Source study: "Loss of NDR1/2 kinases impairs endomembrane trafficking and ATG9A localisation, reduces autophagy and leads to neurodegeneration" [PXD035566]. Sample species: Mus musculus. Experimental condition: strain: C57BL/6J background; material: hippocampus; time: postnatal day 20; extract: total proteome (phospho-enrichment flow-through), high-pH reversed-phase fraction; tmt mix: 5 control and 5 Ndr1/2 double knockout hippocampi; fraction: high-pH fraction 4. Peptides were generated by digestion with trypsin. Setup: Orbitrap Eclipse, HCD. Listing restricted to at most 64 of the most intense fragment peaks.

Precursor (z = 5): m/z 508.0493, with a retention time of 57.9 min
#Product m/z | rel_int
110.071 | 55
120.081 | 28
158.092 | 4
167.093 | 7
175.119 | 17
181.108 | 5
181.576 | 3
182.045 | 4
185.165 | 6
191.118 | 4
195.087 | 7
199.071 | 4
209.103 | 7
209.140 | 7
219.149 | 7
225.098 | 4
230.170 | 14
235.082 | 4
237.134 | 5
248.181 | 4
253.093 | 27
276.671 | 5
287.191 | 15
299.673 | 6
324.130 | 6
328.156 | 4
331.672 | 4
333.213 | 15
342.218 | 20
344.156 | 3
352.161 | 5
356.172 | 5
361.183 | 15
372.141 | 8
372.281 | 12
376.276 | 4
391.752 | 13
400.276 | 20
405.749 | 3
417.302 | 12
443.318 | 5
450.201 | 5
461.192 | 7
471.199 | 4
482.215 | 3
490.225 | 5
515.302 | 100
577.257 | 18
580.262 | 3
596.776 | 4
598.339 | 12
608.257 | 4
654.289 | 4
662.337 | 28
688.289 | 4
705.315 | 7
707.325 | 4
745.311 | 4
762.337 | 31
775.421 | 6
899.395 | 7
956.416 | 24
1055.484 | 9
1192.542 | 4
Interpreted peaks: 175.119 [y1+], 361.183 [y3+], 490.225 [y4+], 577.257 [y5+], 705.315 [y6+], 762.337 [y7+], 899.395 [y8+], 450.201 [y8++], 956.416 [y9+], 1055.484 [y10+], 1192.542 [y11+], 596.776 [y11++], 654.289 [y12++], 482.215 [y13+++], 287.191 [b1+], 400.276 [b2+], 515.302 [b3+], 662.337 [b4+], 775.421 [b5+], 158.092 [y1-NH3+], 344.156 [y3-NH3+], 688.289 [y6-NH3+], 745.311 [y7-NH3+], 598.339 [b4-CH4SO+], 372.281 [a2+], 167.093 [internal GH-CO], 181.108 [internal AH-CO], 195.087 [internal GH], 209.103 [internal AH], 209.140 [internal HV-CO], 225.098 [internal HD-CO], 237.134 [internal HV], 253.093 [internal HD], 324.130 [internal AHD], 352.161 [internal DHV], 356.172 [internal FAH], 461.192 [internal AHDH], 471.199 [internal FAHD], 110.071 [immonium H], 120.081 [immonium F], 230.170 [tag ion]
Putative peptide: [TMT6plex]-GLDM[Oxidation]LVFAHDHVGHGQSEGER
Certainty: 99%
Mods: a TMT 6/10/11-plex tag on the N-terminus and oxidation on M4
Elemental formula: C105[13C]4H167N32[15N]O35S
Precursor mass error: -1.0 ppm
Matched intensity: 79%
Bond coverage: 17 of 20
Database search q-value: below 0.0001